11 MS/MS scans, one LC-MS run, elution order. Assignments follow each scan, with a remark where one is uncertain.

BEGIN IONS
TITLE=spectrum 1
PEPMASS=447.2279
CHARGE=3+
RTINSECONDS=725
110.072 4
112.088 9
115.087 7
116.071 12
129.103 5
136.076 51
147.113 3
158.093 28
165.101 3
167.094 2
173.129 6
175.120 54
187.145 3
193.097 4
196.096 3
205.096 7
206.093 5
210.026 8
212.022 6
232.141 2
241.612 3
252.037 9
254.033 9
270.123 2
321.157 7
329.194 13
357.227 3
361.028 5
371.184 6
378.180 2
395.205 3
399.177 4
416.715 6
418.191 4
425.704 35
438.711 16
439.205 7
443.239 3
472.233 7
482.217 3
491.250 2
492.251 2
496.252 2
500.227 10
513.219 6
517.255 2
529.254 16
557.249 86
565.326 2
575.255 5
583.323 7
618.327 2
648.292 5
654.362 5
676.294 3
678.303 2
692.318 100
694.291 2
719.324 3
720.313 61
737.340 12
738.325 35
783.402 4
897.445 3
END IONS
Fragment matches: 112.088 -> immonium R-NH3, 158.093 -> y1-NH3, 165.101 -> y3(2+), 173.129 -> a2, 175.120 -> y1, 232.141 -> y2, 329.194 -> y3, 357.227 -> b3, 443.239 -> y4, 583.323 -> b5, 654.362 -> b6, 783.402 -> b7, 897.445 -> b8
Assignment: SLRPEAENNPGR (99%)
Share of listed intensity explained: 19%
Backbone bonds with an ion: 8 of 11
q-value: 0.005
Observed mass: 1338.662 Da

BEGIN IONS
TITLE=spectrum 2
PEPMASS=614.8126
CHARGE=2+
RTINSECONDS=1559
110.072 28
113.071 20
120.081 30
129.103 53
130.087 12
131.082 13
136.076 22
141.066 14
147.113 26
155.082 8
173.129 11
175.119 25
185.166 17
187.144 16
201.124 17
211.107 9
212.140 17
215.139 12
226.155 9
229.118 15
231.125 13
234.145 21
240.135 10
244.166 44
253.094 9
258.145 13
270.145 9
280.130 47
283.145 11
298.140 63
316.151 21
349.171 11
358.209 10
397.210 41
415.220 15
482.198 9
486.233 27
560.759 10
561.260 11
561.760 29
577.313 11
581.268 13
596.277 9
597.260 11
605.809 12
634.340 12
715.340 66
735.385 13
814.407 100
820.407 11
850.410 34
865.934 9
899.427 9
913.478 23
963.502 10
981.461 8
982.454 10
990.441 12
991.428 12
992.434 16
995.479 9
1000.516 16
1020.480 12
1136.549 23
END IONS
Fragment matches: 110.072 -> immonium H, 129.103 -> y1-H2O, 130.087 -> y1-NH3, 147.113 -> y1, 201.124 -> a2, 211.107 -> b2-H2O, 229.118 -> b2, 234.145 -> y2, 253.094 -> int(HD), 298.140 -> b3-H2O, 316.151 -> b3, 349.171 -> y3, 397.210 -> b4-H2O, 415.220 -> b4, 482.198 -> int(TQHD), 486.233 -> y4, 596.277 -> y5-H2O, 597.260 -> y5-NH3, 605.809 -> prec-H2O(2+), 715.340 -> y6, 814.407 -> y7, 913.478 -> y8, 995.479 -> b9, 1000.516 -> y9
Assignment: (fo)-LSSVVTQHDSK (90%)
Share of listed intensity explained: 49%
Backbone bonds with an ion: 8 of 10
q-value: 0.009
Observed mass: 1227.611 Da

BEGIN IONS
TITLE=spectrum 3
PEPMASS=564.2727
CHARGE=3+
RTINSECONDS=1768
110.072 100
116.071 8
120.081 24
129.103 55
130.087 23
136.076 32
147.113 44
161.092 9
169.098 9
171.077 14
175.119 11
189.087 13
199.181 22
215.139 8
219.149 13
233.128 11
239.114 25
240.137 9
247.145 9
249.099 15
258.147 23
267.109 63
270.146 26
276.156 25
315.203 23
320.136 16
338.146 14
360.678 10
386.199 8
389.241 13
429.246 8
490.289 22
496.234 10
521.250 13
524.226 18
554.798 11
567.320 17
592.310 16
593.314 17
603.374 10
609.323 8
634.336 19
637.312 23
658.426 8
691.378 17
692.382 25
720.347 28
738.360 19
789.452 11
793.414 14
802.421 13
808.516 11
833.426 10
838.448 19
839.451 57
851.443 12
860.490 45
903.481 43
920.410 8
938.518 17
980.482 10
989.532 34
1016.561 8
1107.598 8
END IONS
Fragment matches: 110.072 -> immonium H, 136.076 -> immonium Y, 175.119 -> y1, 386.199 -> y6(2+), 521.250 -> y4, 634.336 -> y5, 920.410 -> b7
Assignment: RYGD(cam)EELHLC(cam)VSR (15%); RYGDEE(cam)LHLC(cam)VSR (10%); RYGDE(cam)ELHLC(cam)VSR (10%); (cam)-RYGDEELHLC(cam)VSR (5%)
Same sequence; the site is what is uncertain.
Observed mass: 1689.796 Da

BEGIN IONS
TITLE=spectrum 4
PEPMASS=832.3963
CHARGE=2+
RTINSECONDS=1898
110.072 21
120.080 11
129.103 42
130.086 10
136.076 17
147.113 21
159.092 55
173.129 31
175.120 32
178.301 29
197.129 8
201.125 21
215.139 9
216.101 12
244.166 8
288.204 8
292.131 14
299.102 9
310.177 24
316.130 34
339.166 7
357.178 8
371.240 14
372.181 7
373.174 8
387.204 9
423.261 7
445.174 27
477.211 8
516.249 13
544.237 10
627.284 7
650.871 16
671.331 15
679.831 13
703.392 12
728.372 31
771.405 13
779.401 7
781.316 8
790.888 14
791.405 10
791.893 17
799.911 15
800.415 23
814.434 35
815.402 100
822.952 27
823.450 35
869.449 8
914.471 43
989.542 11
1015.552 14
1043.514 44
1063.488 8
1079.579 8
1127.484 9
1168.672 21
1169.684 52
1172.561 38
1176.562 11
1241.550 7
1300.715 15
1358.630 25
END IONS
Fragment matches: 120.080 -> immonium F, 129.103 -> y1-H2O, 130.086 -> y1-NH3, 136.076 -> immonium Y, 147.113 -> y1, 310.177 -> y2, 373.174 -> b3, 423.261 -> y3, 823.450 -> y7, 1241.550 -> b11
Assignment: KEDFSSM(ox)SAQ(deam)LLYK (55%)
Observed mass: 1662.778 Da

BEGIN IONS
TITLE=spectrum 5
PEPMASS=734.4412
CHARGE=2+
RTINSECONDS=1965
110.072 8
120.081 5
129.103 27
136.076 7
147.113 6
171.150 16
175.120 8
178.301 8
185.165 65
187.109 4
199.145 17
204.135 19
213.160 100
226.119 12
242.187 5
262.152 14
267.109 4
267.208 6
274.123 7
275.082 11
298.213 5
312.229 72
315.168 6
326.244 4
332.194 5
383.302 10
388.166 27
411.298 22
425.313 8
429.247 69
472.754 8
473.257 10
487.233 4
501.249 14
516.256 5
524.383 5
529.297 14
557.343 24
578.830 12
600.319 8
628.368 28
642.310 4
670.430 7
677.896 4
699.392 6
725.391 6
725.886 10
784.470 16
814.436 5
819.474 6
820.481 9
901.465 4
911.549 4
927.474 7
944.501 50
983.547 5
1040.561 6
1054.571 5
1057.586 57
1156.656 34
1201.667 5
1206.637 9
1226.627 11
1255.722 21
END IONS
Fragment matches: no assignments
Assignment: no reliable match
Observed mass: 1466.868 Da

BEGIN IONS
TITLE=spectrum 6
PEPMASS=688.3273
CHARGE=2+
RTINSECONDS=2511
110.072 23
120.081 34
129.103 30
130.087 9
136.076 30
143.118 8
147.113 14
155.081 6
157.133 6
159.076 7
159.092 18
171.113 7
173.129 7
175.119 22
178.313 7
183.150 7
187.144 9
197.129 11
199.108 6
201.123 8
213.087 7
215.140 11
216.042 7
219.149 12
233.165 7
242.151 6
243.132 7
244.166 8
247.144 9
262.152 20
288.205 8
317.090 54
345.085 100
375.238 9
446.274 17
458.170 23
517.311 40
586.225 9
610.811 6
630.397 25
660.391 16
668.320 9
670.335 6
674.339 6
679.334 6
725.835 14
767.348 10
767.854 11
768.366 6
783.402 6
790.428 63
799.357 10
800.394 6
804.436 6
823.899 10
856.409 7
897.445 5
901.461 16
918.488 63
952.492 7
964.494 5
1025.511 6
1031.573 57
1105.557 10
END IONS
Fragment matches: 136.076 -> immonium Y, 173.129 -> int(IS-CO), 175.119 -> y1, 201.123 -> int(IS), 216.042 -> immonium Y(ph), 242.151 -> int(IQ), 262.152 -> y2, 317.090 -> a2, 345.085 -> b2, 375.238 -> y3, 446.274 -> y4, 458.170 -> b3, 517.311 -> y5, 586.225 -> b4, 630.397 -> y6, 790.428 -> y7, 901.461 -> y8-NH3, 918.488 -> y8, 1031.573 -> y9
Assignment: TY(ph)IQC(cam)IAAISR (99%)
Share of listed intensity explained: 57%
Backbone bonds with an ion: 9 of 10
Observed mass: 1374.640 Da

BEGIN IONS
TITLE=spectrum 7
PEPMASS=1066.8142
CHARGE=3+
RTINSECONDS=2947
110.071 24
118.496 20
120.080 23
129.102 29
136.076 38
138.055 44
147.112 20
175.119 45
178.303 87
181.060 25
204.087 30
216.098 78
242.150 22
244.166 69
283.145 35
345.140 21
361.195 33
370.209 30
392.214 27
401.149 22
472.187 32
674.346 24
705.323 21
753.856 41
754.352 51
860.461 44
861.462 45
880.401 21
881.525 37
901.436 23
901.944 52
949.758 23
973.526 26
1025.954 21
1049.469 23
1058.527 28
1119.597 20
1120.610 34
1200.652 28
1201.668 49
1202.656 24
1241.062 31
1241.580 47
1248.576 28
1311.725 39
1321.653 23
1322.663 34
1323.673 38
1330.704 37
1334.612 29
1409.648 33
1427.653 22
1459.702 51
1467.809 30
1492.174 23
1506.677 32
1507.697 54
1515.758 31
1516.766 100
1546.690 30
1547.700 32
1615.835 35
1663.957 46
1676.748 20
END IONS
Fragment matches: 120.080 -> immonium F, 129.102 -> y1-H2O, 136.076 -> immonium Y, 147.112 -> y1, 216.098 -> b2, 244.166 -> y2, 345.140 -> b3, 1241.580 -> y21(2+), 1248.576 -> y10, 1334.612 -> y23(2+), 1427.653 -> y25(2+), 1492.174 -> y26(2+), 1547.700 -> y13, 1676.748 -> y14
Assignment: SQEGESVTEDISFLESPN(deam)PENKDYEEPK (75%)
Observed mass: 3197.421 Da

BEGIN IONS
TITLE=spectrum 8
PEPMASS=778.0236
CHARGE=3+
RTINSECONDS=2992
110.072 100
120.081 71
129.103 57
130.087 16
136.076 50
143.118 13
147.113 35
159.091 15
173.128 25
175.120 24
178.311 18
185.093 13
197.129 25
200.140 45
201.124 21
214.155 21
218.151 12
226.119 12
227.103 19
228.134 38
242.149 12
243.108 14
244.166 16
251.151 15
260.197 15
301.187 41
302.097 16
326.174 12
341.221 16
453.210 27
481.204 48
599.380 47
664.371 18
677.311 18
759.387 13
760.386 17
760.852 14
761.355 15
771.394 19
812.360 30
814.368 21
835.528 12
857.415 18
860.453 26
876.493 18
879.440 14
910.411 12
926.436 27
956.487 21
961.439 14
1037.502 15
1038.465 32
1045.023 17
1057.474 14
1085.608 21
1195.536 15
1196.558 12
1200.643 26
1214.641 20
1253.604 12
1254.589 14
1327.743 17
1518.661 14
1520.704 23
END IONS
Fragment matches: 110.072 -> immonium H, 120.081 -> immonium F, 200.140 -> y2-H2O, 201.124 -> y2-NH3, 218.151 -> y2, 326.174 -> int(PEV), 453.210 -> a4, 481.204 -> b4, 677.311 -> y6, 760.852 -> y13(2+), 761.355 -> y13(2+) iso1, 812.360 -> b7, 814.368 -> y7, 926.436 -> y16(2+), 961.439 -> y8, 1038.465 -> b9, 1195.536 -> y10, 1520.704 -> y13
Assignment: DDLHPSFPEVSFFHSEENKA (90%)
Share of listed intensity explained: 37%
Backbone bonds with an ion: 8 of 19
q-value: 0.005
Observed mass: 2331.049 Da

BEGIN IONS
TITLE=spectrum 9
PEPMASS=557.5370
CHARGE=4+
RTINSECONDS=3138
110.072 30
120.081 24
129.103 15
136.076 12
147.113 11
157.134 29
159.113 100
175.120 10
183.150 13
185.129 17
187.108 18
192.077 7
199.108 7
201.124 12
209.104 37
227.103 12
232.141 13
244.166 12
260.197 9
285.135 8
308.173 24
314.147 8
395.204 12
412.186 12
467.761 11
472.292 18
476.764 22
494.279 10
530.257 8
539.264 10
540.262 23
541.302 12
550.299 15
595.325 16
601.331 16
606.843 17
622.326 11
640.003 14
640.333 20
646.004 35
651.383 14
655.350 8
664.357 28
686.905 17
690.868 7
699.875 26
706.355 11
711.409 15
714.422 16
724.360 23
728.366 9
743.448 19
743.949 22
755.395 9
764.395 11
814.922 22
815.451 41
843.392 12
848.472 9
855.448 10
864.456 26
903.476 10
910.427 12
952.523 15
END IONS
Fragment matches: 110.072 -> immonium H, 120.081 -> immonium F, 159.113 -> a2, 175.120 -> y1, 187.108 -> b2, 308.173 -> int(VAH), 395.204 -> b4, 494.279 -> b5, 595.325 -> b6, 706.355 -> y5, 724.360 -> b7, 903.476 -> y7-NH3, 910.427 -> b9
Assignment: SVAHVTEADLFHTIE(cam)TLMR (35%); SVAHVTEADLFHTIETLM(cam)R (25%); SVAHVTEADLFH(cam)TIETLMR (10%)
Same sequence; the site is what is uncertain.
Observed mass: 2226.119 Da

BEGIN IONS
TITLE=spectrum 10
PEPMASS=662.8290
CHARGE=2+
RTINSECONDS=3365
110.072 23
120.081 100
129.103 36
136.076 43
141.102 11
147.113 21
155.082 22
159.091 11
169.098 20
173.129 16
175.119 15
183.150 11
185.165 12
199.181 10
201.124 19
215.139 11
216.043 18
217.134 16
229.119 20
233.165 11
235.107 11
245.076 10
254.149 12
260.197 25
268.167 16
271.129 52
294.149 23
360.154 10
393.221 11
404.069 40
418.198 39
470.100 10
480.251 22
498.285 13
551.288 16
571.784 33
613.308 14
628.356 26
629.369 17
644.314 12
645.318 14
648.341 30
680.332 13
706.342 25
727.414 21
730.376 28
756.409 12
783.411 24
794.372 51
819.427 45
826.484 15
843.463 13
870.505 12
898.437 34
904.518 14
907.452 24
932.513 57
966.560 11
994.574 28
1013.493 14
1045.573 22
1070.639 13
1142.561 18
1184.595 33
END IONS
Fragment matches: 120.081 -> immonium F, 129.103 -> y1-H2O, 147.113 -> y1, 271.129 -> b2, 294.149 -> y2, 393.221 -> y3, 418.198 -> b3, 480.251 -> y4, 551.288 -> y5, 680.332 -> y6, 730.376 -> y7-CH4SO, 794.372 -> y7, 843.463 -> y8-CH4SO, 907.452 -> y8, 1013.493 -> b9-H2O
Assignment: (fo)-IEFLNEASVM(ox)K (90%)
Share of listed intensity explained: 32%
Backbone bonds with an ion: 9 of 10
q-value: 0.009
Observed mass: 1323.643 Da

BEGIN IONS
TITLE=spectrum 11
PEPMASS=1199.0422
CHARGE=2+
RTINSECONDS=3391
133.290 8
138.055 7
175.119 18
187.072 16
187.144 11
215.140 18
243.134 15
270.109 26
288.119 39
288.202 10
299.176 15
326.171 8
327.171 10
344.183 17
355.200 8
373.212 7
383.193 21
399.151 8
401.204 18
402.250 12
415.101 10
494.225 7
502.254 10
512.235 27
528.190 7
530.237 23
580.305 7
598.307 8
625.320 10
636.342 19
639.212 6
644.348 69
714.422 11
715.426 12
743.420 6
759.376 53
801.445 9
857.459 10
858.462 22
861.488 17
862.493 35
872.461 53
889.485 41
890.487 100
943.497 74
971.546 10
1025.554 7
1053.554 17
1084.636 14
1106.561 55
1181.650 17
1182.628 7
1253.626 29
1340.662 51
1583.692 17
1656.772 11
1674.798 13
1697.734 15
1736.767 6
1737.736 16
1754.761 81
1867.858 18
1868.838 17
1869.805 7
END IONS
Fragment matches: 175.119 -> y1, 187.072 -> b2, 187.144 -> int(TL-CO), 215.140 -> int(TL), 243.134 -> int(LE), 270.109 -> b3-H2O, 288.119 -> b3, 288.202 -> y2, 326.171 -> int(ETL-H2O), 344.183 -> int(ETL), 373.212 -> a4, 383.193 -> b4-H2O, 401.204 -> b4, 402.250 -> y3, 415.101 -> int(GNY(ph)), 512.235 -> b5-H2O, 528.190 -> int(IGNY(ph)), 625.320 -> b6-H2O, 644.348 -> y5, 759.376 -> y6, 872.461 -> y7, 943.497 -> y8, 1106.561 -> y9, 1253.626 -> y10, 1340.662 -> y11, 1583.692 -> y12, 1697.734 -> y13, 1737.736 -> y14-NH3, 1754.761 -> y14
Assignment: GETLEIGNY(ph)SFYALDNQNLR (99%)
Share of listed intensity explained: 60%
Backbone bonds with an ion: 16 of 19
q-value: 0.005
Observed mass: 2396.070 Da

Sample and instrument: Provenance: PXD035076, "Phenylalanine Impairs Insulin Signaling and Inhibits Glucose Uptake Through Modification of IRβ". The sample analysed here came from Homo sapiens. FLAG-tagged insulin receptor expressed in HepG2 cells, anti-FLAG magnetic bead pulldown, on-bead trypsin digestion; data-dependent LC-MS/MS on Orbitrap Fusion Lumos with HCD, compared against synthetic standard peptides. Recorded for this sample: strain: HepG2; material: cells; genotype: ectopic expression of FLAG-tagged insulin receptor; extract: anti-FLAG immunoprecipitation of insulin receptor, on-bead trypsin digest. Digestion of the proteins employed trypsin. Data were collected with HCD fragmentation on Orbitrap Fusion Lumos.